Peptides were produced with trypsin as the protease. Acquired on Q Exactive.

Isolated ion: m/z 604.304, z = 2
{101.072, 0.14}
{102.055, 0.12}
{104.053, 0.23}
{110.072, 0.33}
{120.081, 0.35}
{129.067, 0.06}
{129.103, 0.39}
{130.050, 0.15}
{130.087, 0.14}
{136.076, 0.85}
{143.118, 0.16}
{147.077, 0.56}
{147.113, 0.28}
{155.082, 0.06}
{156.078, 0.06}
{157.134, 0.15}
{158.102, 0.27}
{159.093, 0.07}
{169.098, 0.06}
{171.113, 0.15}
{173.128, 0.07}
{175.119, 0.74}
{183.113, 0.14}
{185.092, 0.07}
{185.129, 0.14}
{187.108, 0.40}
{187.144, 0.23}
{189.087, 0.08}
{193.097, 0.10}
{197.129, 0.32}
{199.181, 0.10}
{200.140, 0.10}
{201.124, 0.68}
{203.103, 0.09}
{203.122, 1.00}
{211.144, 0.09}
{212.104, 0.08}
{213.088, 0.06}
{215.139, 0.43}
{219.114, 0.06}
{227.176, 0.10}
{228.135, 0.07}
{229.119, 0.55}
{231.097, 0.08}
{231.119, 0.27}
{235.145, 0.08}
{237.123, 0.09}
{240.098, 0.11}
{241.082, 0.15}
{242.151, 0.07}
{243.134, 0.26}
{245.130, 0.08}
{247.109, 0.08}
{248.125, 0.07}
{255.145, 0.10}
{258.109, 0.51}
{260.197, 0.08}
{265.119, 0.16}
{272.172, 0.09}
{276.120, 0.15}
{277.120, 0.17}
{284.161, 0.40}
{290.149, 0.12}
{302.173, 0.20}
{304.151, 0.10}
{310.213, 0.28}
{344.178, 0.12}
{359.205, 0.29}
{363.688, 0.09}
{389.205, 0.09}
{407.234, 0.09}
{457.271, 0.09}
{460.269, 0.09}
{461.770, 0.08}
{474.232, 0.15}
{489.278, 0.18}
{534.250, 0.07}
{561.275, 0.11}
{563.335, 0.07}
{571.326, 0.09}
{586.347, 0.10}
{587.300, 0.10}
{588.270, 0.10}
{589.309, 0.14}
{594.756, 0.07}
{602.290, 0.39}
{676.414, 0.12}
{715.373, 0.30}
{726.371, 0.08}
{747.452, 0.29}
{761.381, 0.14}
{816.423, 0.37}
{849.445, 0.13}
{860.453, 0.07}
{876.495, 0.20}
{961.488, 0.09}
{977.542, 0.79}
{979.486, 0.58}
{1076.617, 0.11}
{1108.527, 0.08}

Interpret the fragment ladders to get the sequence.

A neutral mass of 1206.593 Da follows from the precursor at m/z 604.304 with charge 2+.

The y ions, taken from the C-terminus, build up from water plus a proton (19.018):
y1 175.119: +156.101 = R
y2 272.172: +97.053 = P
y3 359.205: +87.033 = S
y4 474.232: +115.027 = D
y5 602.290: +128.058 = Q
y6 715.373: +113.083 = L/I
y7 816.423: +101.050 = T
y8 979.486: +163.063 = Y
y9 1108.527: +129.041 = E
Last y -> MH+ (whole peptide): 99.07 = V

The spectrum is assigned to VEYTIQDSPR, calculated mass 1206.588 Da. The masses do not tell L from I, so that choice is not read from the ladders.

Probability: 99%
Peak labels: 101.072 is Imm-Q | 102.055 is Imm-E | 136.076 is Imm-Y | 175.119 is y1 | 201.124 is a2 | 229.119 is b2 | 255.145 is y2-NH3 | 272.172 is y2 | 359.205 is y3 | 474.232 is y4 | 602.290 is y5 | 715.373 is y6 | 816.423 is y7 | 979.486 is y8 | 1108.527 is y9